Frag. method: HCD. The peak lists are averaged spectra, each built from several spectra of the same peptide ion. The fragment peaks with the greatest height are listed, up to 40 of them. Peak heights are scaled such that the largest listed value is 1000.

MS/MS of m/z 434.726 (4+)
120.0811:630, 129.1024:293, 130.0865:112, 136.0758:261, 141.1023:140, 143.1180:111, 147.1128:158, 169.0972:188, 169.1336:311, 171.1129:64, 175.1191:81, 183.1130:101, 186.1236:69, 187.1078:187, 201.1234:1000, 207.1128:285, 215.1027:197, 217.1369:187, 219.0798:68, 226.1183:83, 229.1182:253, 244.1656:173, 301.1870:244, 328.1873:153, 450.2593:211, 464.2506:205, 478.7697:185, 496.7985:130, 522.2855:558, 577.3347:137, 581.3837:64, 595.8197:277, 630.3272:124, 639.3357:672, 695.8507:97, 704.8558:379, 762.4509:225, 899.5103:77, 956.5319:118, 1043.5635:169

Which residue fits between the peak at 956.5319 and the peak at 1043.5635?
Between the peaks lies a gap of 87.0316, matching serine (S), for which the residue mass is 87.0320.

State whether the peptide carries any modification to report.
No, there is none to report.

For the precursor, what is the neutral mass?
Neutral mass: 1734.875 Da; formula: (m/z − 1.00728) × 4.

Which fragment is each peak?
imm F (120.0811), imm Y (136.0758), y2-H2O (186.1236), a2 (187.1078), int. DL-CO (201.1234), b2 (215.1027), int. MS (219.0798), int. DL (229.1182), y3 (301.1870), b3 (328.1873), y8++ (450.2593), y9++ (478.7697), y10++ (522.2855), y11++ (595.8197), y12-H2O++ (630.3272), y12++ (639.3357), y13-H2O++ (695.8507), y13++ (704.8558), y7 (762.4509), y8 (899.5103), y9 (956.5319), y10 (1043.5635)

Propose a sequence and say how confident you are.
VDLMSFSGHKIYGPKG (99%)

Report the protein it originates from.
Cysteine desulfurase IscS (iscS, P0A6B7), residues 197 to 212.

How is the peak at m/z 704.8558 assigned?
m/z 704.8558 is identified as y13++, representing the last 13 residues (MSFSGHKIYGPKG), charge 2+.

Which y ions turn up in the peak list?
y3, y7, y8, y9, y10, y11, y12 and y13.